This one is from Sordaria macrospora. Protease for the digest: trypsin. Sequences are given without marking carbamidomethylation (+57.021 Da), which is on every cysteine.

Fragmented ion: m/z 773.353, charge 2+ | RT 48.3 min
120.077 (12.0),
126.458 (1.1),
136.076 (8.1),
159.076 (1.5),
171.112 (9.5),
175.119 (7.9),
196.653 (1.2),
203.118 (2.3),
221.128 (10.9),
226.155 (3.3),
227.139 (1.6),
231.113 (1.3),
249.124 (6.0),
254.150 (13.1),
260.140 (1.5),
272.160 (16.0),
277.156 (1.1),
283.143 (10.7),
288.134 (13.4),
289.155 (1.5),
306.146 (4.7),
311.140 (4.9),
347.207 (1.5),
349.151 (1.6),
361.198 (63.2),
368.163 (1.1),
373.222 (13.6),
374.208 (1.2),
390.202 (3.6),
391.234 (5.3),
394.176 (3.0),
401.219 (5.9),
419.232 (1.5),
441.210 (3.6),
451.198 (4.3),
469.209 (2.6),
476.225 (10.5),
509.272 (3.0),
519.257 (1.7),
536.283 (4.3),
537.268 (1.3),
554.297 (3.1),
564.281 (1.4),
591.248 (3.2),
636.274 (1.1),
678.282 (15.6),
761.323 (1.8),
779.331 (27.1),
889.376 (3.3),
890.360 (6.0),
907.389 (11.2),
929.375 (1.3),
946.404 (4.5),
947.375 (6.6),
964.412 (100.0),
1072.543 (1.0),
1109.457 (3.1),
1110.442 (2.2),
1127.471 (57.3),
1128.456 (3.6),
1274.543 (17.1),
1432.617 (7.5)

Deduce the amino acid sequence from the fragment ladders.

With a charge of 2+, the precursor at m/z 773.353 amounts to 1544.691 Da as a neutral molecule.

Here is the y series, read from the C-terminus and starting from water plus a proton (19.018):
y1 175.119: +156.101 = R
y2 361.198: +186.079 = W
y3 476.225: +115.027 = D
y4 591.248: +115.023 = D
y5 678.282: +87.034 = S
y6 779.331: +101.049 = T
y7 907.389: +128.058 = Q
y8 964.412: +57.023 = G
y9 1127.471: +163.059 = Y
y10 1274.543: +147.072 = F
y12 1432.617: +158.074 = a gap that could be A + S, or G + T
Beyond the last y ion, up to the whole peptide (MH+): 113.08 = L/I

b fragments, read from the N-terminus, starting with one proton (1.007):
b2 171.112: +170.105 = a gap that could be A + V, or G + L/I
b3 272.160: +101.048 = T
b4 419.232: +147.072 = F

Across the two ladders, b 171.112 to the complement of y 1432.617: 57.02 = G

The matched peptide reads IGTFYGQTSDDWR and has a calculated mass of 1544.690 Da. The ladders do not distinguish L from I.

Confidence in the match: very high, 99%
Annotated peaks:
* 964.412 = y8
* 361.198 = y2
* 1127.471 = y9
* 779.331 = y6
* 1274.543 = y10
* 272.160 = b3
* 678.282 = y5
* 288.134 = GTF-H2O internal
* 254.150 = b3-H2O
* 907.389 = y7
* 221.128 = TF-CO internal
* 283.143 = FY-CO internal
* 476.225 = y3
* 171.112 = b2
* 136.076 = Imm-Y
* 175.119 = y1
* 1432.617 = y12
* 249.124 = TF internal
* 890.360 = y7-NH3
* 401.219 = b4-H2O
* 391.234 = a4
* 311.140 = FY internal
* 306.146 = GTF internal
* 946.404 = y8-H2O
* 889.376 = y7-H2O
* 591.248 = y4
* 1109.457 = y9-H2O
* 469.209 = GTFY internal
* 1110.442 = y9-NH3
* 761.323 = y6-H2O
* 349.151 = YGQ internal
* 419.232 = b4
* 159.076 = GT internal
* 564.281 = b5-H2O
* 231.113 = TF-H2O internal